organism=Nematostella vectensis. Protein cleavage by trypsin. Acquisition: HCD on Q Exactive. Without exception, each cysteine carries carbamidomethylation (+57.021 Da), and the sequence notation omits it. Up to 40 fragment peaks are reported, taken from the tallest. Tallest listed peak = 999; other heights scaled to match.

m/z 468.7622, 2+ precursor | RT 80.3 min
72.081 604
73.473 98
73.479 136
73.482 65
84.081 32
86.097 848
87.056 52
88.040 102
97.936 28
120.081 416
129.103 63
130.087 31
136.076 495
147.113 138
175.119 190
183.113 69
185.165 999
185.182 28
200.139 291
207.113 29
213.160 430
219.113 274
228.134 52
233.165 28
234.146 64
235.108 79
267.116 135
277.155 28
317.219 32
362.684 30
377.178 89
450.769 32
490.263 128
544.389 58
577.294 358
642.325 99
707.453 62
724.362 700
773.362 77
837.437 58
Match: VLFSLSDR
Assignment confidence: 0.99
Modified residues: none | Error: +2.4 ppm | Explained intensity: 66% | Backbone bonds with an ion: 5 of 7 | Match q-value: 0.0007 | Source protein: Gelsolin-like domain-containing protein (NEMVEDRAFT_v1g243391, A7S7K4) | Location: 275-282 | Species: Nematostella vectensis | Neutral mass: 935.510 Da
Peak labels:
| m/z | ion |
|---|---|
| 175.119 | y1 |
| 377.178 | y3 |
| 490.263 | y4 |
| 577.294 | y5 |
| 724.362 | y6 |
| 362.684 | y6²⁺ |
| 213.160 | b2 |
| 185.165 | a2 |
| 207.113 | int FS-CO |
| 235.108 | int FS |
| 72.081 | imm. V |
| 86.097 | imm. L/I |
| 88.040 | imm. D |
| 120.081 | imm. F |